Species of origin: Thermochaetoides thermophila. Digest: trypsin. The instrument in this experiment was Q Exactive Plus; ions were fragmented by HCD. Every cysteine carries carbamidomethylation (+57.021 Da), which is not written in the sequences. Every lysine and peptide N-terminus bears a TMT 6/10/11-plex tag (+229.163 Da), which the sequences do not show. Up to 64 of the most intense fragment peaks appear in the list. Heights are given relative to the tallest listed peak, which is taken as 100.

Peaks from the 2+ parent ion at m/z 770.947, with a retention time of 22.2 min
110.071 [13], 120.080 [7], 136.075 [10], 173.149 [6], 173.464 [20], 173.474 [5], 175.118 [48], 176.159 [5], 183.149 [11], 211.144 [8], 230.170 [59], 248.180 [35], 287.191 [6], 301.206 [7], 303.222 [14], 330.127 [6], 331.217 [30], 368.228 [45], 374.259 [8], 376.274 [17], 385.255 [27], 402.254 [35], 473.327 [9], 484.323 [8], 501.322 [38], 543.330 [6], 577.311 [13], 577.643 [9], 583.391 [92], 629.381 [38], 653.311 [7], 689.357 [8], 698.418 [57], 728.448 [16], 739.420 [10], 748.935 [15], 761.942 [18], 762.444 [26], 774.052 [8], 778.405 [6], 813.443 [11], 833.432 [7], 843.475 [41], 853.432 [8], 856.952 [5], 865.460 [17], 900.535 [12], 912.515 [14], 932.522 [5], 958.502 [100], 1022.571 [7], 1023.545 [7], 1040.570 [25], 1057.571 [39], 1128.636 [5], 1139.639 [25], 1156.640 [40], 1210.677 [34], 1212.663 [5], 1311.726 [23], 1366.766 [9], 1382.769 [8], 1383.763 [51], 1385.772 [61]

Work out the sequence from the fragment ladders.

The precursor sits at m/z 770.947 with charge 2+, so the neutral mass is 1539.879 Da.

From a start of water plus a proton (19.018), the y ions read from the C-terminal end:
y1 175.118: +156.100 = R
y3 385.255: +210.137 = a gap (could be L/I + P, in either order)
y4 484.323: +99.068 = V
y5 583.391: +99.068 = V
y6 698.418: +115.027 = D
y7 813.443: +115.025 = D
y8 912.515: +99.072 = V
y9 1040.570: +128.055 = Q
y10 1139.639: +99.069 = V
y11 1210.677: +71.038 = A
Gap from the last y ion to MH+: 330.21 = T with the terminal +229.16

Reading from the N-terminal end, the b series starts at a proton (1.007):
b1 331.217: +330.210 = T with the terminal +229.16
b2 402.254: +71.037 = A
b3 501.322: +99.068 = V
b4 629.381: +128.059 = Q
b5 728.448: +99.067 = V
b6 843.475: +115.027 = D
b7 958.502: +115.027 = D
b8 1057.571: +99.069 = V
b9 1156.640: +99.069 = V
b11 1366.766: +210.126 = a gap (could be L/I + P, in either order)
Subtract the last b ion from the whole peptide (MH+, less water): 156.11 = R

Result: TAVQVDDVV[gap 210.126]R, incomplete where a mass is shown.

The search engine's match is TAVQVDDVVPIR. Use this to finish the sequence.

The gap of 210.126 is PI, calculated 210.137.
Whole peptide: calculated 1539.882 Da, measured 1539.879.

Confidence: 0.99
Identified fragments:
* 175.118 = y1
* 385.255 = y3
* 484.323 = y4
* 583.391 = y5
* 698.418 = y6
* 813.443 = y7
* 912.515 = y8
* 1040.570 = y9
* 1139.639 = y10
* 1210.677 = y11
* 331.217 = b1
* 402.254 = b2
* 501.322 = b3
* 629.381 = b4
* 728.448 = b5
* 843.475 = b6
* 958.502 = b7
* 1057.571 = b8
* 1156.640 = b9
* 1366.766 = b11
* 368.228 = y3-NH3
* 1023.545 = y9-NH3
* 303.222 = a1
* 374.259 = a2
* 473.327 = a3
* 1128.636 = a9
* 761.942 = precursor-H2O^2+
* 183.149 = int. PI-CO
* 211.144 = int. PI
* 330.127 = int. VDD
* 230.170 = intact tag
* 762.444 = precursor-H2O^2+ 13C